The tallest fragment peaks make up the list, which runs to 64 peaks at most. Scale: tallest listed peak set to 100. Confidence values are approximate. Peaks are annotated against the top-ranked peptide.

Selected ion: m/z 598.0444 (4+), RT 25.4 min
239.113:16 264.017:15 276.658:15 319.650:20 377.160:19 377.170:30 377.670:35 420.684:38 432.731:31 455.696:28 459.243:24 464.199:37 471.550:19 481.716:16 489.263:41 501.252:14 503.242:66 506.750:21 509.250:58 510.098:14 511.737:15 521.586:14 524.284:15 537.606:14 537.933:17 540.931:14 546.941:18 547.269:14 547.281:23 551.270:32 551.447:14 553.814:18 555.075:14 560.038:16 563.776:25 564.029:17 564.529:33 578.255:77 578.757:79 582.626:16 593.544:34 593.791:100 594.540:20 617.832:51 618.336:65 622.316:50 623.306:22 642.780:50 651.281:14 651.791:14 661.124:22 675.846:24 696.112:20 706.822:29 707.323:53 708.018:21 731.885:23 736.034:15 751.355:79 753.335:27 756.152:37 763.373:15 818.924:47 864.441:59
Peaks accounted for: 459.24 [y3]; 622.32 [y4]; 751.36 [y5]; 864.44 [y6]; 489.26 [y7++]; 617.83 [y9++]; 731.89 [y11++]; 818.92 [y13++]; 551.27 [b4]; 319.65 [b5++]; 753.34 [b6]; 377.17 [b6++]; 420.68 [b7++]; 464.20 [b8++]; 578.26 [b10++]; 642.78 [b11++]; 706.82 [b12++]; 471.55 [b12+++]; 763.37 [b13++]; 509.25 [b13+++]; 546.94 [b14+++]; 511.74 [b9-H2O++]; 593.54 [prec-H2O++++]; 593.79 [prec-NH3++++]; 547.28 [b14+++ iso1]; 578.76 [b10++ iso1]; 618.34 [y9++ iso1]
Candidate sequences: {"[+42.0106]-SQRHSDSSLDEKLLEYRFH": "99%"}
Precursor mass error: +1.1 ppm; Matched intensity: 59%; Bonds covered: 12 of 18; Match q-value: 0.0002; Measured neutral mass: 2388.148 Da; Residues the ladder does not order: S1-H4, L9-D10, R17-H19

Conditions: The sample derives from Mus musculus. Recorded for this sample: material: kidney; extract: endogenous peptide extract. Data were acquired on peptides that had not been treated with a protease. The instrument used was timsTOF HT.